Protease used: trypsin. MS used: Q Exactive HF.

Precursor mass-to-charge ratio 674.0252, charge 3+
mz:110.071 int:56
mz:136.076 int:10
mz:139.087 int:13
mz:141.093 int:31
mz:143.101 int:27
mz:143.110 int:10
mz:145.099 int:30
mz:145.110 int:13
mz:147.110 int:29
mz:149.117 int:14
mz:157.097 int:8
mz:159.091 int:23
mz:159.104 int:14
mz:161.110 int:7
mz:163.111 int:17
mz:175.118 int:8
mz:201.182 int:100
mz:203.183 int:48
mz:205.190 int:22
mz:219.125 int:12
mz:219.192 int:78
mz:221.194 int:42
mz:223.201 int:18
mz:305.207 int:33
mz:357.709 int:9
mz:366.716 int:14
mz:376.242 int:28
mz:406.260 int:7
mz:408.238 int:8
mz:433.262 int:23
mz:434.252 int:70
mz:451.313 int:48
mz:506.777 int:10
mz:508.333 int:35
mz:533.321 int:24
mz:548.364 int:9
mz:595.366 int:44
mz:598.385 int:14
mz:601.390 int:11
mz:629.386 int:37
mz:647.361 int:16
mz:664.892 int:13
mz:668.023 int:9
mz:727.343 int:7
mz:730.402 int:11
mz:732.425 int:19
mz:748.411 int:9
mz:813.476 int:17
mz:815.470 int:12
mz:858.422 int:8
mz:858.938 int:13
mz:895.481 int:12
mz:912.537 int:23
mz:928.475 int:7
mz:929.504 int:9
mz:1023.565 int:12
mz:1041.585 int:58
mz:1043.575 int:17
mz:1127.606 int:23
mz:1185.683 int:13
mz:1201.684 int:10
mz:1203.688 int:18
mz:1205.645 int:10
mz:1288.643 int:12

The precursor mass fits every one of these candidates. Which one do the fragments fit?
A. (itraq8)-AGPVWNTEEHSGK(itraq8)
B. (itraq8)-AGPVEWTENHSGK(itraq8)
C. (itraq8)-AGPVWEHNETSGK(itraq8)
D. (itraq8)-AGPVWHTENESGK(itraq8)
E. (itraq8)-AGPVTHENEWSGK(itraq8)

(A)
How many b and y ions does each candidate match? 9 for A, 7 for B, 5 for C, 5 for D and 5 for E.

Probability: 99%
Assigned peaks: 451.313 [y(1)], 508.333 [y(2)], 595.366 [y(3)], 732.425 [y(4)], 366.716 [y(4)²⁺], 376.242 [b(1)], 629.386 [b(4)], 815.470 [b(5)], 929.504 [b(6)], 1288.643 [b(9)], 357.709 [y(4)-H2O²⁺], 601.390 [a(4)], 668.023 [precursor-H2O³⁺], 110.071 [immonium H], 159.091 [immonium W], 305.207 [cleaved tag]